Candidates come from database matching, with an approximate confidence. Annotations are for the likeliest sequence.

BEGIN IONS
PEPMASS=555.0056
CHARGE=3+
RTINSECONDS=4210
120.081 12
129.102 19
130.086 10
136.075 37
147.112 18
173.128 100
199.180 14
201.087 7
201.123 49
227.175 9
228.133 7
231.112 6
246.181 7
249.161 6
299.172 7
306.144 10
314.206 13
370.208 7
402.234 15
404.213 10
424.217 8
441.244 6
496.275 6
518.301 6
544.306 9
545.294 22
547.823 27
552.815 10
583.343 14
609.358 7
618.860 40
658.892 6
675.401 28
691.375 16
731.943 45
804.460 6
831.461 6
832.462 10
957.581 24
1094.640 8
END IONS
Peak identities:
- 147.11: y1+ +K
- 246.18: y2+ +V
- 957.58: y9+
- 1094.64: y10+ +H
- 547.82: y10++
- 583.34: y11++ +A
- 618.86: y12++ +A
- 675.40: y13++ +I
- 731.94: y14++ +L
- 201.12: b2+ +TV
- 314.21: b3+ +L
- 129.10: y1-H2O+
- 130.09: y1-NH3+
- 173.13: a2+
- 199.18: int. LI-CO
- 227.18: int. LI
Candidates:
1) TVLIAAHGNSLRALVK | 0.99
Modified residues: none; Molecular formula: C74H131N23O20; Theoretical neutral mass: 1661.9941 Da; Mass error: +0.5 ppm; Bond coverage: 8 of 15; Cleavage: one end was not made by the enzyme

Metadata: Experimental condition: organism: Homo sapiens; material: dental calculus (archaeological). Protease: trypsin. Instrument: Q Exactive Plus (fragmentation by HCD).